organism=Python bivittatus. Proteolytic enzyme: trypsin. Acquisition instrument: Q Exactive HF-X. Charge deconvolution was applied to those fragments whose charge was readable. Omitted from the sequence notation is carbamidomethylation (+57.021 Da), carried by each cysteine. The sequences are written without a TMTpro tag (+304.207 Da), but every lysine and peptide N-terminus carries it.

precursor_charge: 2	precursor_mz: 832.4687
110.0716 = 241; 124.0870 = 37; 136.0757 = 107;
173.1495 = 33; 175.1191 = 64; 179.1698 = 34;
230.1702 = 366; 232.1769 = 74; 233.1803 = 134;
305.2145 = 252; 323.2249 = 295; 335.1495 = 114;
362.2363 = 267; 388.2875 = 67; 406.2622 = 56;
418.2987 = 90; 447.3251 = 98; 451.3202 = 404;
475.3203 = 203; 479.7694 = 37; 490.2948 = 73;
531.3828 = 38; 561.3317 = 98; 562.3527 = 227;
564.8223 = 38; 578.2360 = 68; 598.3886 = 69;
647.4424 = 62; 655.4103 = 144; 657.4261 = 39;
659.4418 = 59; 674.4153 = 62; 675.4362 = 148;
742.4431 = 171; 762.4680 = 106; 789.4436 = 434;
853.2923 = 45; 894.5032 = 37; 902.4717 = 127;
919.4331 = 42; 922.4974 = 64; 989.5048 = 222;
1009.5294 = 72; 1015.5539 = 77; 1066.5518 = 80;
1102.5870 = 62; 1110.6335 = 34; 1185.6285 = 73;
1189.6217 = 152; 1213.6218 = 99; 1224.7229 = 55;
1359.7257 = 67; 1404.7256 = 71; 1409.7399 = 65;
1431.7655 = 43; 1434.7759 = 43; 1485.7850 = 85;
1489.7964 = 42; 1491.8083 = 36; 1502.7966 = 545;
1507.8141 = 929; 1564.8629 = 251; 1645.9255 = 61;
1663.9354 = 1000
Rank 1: GISLSCSGFK
Chance of being right: 0.99
Competing matches: -
Mass error: -1.9 ppm; Bonds covered: 9 of 9; From protein: Cx9C motif-containing protein 4 (CMC4, A0A9F5IIZ6); Location: 45-54; Neutral mass: 1662.923 Da
Fragment ions: 305.21 whole tag; 362.24 b1; 447.33 a2; 451.32 y1; 475.32 b2; 562.35 b3; 598.39 y2; 647.44 a4; 655.41 y3; 657.43 b4-H2O; 675.44 b4; 742.44 y4; 762.47 b5; 894.50 a6; 902.47 y5; 922.50 b6; 989.50 y6; 1009.53 b7; 1066.55 b8; 1102.59 y7; 1185.63 a9; 1189.62 y8; 1213.62 b9; 1663.94 precursor